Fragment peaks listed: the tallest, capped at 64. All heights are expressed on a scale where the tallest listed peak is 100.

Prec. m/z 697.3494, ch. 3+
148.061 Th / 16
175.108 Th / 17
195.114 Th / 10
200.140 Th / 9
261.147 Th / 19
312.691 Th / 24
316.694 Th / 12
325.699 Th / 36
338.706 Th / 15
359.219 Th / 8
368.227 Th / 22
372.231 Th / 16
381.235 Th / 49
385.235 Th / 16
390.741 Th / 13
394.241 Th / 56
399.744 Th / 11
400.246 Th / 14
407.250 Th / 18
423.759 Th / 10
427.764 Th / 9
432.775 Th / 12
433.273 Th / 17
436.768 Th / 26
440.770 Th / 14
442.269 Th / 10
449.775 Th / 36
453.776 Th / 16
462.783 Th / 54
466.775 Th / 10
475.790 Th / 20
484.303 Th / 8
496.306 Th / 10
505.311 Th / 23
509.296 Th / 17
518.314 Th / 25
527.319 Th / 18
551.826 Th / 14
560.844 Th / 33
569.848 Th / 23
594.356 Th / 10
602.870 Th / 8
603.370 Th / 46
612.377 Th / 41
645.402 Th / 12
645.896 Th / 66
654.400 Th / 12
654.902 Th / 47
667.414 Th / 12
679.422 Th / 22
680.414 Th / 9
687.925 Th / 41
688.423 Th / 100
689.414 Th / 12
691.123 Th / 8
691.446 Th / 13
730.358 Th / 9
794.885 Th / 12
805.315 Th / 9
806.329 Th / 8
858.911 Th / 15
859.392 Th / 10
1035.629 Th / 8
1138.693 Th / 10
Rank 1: AKPKEADESLNFEEQILE (fairly confident)
Mods: none; Formula: C91H144N22O34; Calculated mass: 2089.0215 Da; Precursor mass error: +2.3 ppm; Explained intensity: 6%; Backbone bonds with an ion: 6 of 17; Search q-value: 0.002; Taxon: Homo sapiens; Neutral mass: 2089.026 Da
Fragment annotation: {"y(1)": 148.061, "b(2)": 200.140, "y(2)": 261.147, "b(13)^2": 730.358, "b(14)^2": 794.885, "b(15)^2": 858.911}

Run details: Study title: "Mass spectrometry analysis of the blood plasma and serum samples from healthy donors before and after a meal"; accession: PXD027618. This one is from Homo sapiens. Sample conditions: material: blood serum; clinical group: healthy; extract: endogenous peptides (below 10 kDa ultrafiltrate, C18 desalted). No protease was added before measurement. Source instrument: Q Exactive HF.